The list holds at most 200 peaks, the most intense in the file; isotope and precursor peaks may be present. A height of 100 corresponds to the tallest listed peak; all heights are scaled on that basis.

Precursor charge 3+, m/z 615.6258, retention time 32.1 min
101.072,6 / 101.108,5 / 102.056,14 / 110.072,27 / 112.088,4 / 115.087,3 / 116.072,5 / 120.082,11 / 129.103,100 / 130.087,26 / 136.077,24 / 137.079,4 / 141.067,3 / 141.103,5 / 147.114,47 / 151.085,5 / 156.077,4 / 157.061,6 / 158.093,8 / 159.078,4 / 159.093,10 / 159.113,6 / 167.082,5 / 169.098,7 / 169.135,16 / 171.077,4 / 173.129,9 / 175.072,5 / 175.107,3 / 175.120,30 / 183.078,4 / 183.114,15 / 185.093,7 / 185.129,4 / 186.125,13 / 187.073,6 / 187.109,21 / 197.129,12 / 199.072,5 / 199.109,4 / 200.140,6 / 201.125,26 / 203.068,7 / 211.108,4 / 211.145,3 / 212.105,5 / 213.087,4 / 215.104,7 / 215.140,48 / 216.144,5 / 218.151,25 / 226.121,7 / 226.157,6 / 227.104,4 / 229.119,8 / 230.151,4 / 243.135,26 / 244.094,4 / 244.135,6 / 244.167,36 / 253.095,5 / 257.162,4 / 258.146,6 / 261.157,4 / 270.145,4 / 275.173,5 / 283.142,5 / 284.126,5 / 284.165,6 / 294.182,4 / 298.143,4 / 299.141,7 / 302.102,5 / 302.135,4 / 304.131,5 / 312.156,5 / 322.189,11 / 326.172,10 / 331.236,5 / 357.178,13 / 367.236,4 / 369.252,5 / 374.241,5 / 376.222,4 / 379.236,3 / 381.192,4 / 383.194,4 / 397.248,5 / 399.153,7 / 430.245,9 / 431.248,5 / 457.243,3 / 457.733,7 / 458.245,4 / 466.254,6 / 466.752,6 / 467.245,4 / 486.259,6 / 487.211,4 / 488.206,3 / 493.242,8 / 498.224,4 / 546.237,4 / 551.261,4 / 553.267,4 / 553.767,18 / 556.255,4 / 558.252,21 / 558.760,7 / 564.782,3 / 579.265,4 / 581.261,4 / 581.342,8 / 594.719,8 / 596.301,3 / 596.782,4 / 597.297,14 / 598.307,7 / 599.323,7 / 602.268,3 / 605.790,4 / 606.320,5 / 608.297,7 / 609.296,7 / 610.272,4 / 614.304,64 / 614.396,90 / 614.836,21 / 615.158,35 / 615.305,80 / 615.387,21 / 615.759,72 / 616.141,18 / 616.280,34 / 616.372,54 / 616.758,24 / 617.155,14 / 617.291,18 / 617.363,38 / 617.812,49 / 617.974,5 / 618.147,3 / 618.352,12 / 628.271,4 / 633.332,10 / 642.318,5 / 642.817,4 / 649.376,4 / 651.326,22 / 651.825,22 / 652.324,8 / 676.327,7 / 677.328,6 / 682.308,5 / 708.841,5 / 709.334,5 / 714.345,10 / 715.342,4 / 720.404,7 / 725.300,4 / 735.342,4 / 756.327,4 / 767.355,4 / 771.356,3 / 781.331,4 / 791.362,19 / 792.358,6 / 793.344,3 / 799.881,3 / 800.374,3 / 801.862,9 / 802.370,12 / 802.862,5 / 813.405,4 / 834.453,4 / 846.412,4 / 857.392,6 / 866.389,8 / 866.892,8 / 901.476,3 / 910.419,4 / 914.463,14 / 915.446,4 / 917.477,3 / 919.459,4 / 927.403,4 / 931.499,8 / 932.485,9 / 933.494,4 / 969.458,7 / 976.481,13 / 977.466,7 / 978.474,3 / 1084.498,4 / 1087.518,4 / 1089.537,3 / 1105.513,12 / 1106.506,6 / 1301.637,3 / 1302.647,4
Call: IEADDPVEGKN(deam)GNETQK, 0.95
Modified residues: deamidation on N11 | Formula: C75H121N21O33 | Cleavages seen: 12 of 16 | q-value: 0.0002 | Protein match: Mrs7p (MRS7, A0A1D8PCG9) | Residues: 463-479 | Species: Candida albicans | Observed mass: 1843.856 Da | Order not shown by the fragments: A3-D4, P6-V7, G12-E14
Identified fragments:
ion	m/z
y1	147.114
y2	275.173
y3	376.222
y6	676.327
y7	791.362
y8	919.459
y9	976.481
y10	1105.513
y10^2	553.267
y12	1301.637
y12^2	651.326
y13^2	708.841
y15^2	801.862
y16^2	866.389
b2	243.135
b14^2	735.342
y1-18	129.103
y1-17	130.087
y2-18	257.162
y2-17	258.146
y4-18^2	244.135
y10-18	1087.518
y12-18^2	642.318
y15-17^2	793.344
y16-18^2	857.392
a2	215.140
internal-ADD	302.102
internal-DPV	312.156
internal-PVE	326.172
internal-PVEG	383.194
internal-ADDP	399.153
immonium Q	101.072
immonium K	101.108
immonium E	102.056
a2+i	216.144
y12-18^2+i	642.817
y12^2+i	651.825
y12^2+2i	652.324
y6+i	677.328
y15^2+i	802.370
y16^2+i	866.892
y12+i	1302.647

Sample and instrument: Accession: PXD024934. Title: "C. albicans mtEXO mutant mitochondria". Sample: Candida albicans. The sample: material: isolated mitochondria; extract: FASP trypsin digest. Digestion: trypsin. Acquisition: HCD on LTQ Orbitrap Elite.